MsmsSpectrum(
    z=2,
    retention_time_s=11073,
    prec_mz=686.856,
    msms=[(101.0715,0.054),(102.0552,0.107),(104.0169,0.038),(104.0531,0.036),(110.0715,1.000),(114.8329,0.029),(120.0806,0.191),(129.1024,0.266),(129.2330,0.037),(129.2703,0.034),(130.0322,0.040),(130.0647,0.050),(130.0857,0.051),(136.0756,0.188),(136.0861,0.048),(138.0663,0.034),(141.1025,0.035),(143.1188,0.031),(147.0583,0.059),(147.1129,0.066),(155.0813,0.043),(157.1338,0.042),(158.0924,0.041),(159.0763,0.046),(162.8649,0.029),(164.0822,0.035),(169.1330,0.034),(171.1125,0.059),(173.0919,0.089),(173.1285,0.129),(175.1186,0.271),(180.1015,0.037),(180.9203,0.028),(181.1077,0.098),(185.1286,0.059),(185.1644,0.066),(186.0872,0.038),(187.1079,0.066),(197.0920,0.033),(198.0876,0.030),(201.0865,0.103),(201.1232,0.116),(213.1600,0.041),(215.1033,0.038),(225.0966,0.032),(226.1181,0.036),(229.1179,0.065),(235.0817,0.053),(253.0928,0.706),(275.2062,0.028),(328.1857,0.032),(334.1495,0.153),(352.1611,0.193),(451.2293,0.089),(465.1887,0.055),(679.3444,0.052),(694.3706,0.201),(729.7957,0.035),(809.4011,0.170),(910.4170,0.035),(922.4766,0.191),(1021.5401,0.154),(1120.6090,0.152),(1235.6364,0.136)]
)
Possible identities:
#1 HDVVIDIVC(+57.02)FR - low
#2 HDVVLDIVC(+57.02)FR - low
Leucine and isoleucine cannot be told apart here.
Precursor neutral mass: 1371.697 Da
Matched peaks for the leading candidate:
imm(H) 110.0715
b2 253.0928
y1 175.1186
y5 694.3706
b3 352.1611
imm(F) 120.0806
y7 922.4766
y6 809.4011
y8 1021.5401
b3-H2O 334.1495
y9 1120.6090
y10 1235.6364
int(ID-CO) 201.1232
b4 451.2293
int(DV-CO) 187.1079
int(VI-CO) 185.1644
int(ID) 229.1179
y3-NH3 465.1887
b2-H2O 235.0817
b6 679.3444
int(VI) 213.1600
y1-NH3 158.0924
int(DV) 215.1033
a2 225.0966
int(VID) 328.1857

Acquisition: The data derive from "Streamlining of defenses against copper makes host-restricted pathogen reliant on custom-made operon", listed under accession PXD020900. The sample material stems from Bordetella bronchiseptica. Sample conditions: material: cells; medium: Stainer-Scholte medium. Cleavage enzyme: trypsin. Data were collected on Q Exactive.